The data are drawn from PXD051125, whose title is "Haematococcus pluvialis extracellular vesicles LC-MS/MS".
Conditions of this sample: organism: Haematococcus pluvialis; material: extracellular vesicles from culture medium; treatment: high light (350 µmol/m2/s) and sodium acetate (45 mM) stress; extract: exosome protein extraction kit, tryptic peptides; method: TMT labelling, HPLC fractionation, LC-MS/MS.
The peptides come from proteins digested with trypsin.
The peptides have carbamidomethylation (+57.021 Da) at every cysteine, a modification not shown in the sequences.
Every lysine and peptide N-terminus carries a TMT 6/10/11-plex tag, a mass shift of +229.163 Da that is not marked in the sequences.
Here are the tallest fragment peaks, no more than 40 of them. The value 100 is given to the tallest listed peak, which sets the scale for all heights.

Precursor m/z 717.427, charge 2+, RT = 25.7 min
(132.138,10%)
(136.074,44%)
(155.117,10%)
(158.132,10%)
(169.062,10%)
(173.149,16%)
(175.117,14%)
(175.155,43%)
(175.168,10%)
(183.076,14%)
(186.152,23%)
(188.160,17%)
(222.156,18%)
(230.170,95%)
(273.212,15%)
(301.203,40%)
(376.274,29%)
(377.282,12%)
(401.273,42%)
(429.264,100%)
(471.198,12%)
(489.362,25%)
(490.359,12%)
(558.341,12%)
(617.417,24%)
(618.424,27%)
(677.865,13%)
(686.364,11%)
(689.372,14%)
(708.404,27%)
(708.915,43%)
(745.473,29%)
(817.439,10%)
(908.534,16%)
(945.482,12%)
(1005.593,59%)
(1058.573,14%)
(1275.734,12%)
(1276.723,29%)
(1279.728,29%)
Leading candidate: AQPYQGAIK
Chance of being right: 99%
Formula: C60[13C]8H110N14[15N]2O17
Theoretical neutral mass: 1432.8444 Da
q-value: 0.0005
Order not shown by the fragments: G6-A7
Peak labels:
(132.138,10%) <?>
(136.074,44%) <Y immonium>
(155.117,10%) <?>
(158.132,10%) <?>
(169.062,10%) <?>
(173.149,16%) <?>
(175.117,14%) <?>
(175.155,43%) <?>
(175.168,10%) <?>
(183.076,14%) <?>
(186.152,23%) <?>
(188.160,17%) <?>
(222.156,18%) <?>
(230.170,95%) <tag ion>
(273.212,15%) <a1>
(301.203,40%) <b1>
(376.274,29%) <y1>
(377.282,12%) <?>
(401.273,42%) <a2>
(429.264,100%) <b2>
(471.198,12%) <?>
(489.362,25%) <y2>
(490.359,12%) <?>
(558.341,12%) <?>
(617.417,24%) <y4>
(618.424,27%) <?>
(677.865,13%) <?>
(686.364,11%) <?>
(689.372,14%) <b4>
(708.404,27%) <?>
(708.915,43%) <precursor-NH3++>
(745.473,29%) <y5>
(817.439,10%) <b5>
(908.534,16%) <y6>
(945.482,12%) <b7>
(1005.593,59%) <y7>
(1058.573,14%) <b8>
(1275.734,12%) <?>
(1276.723,29%) <?>
(1279.728,29%) <?>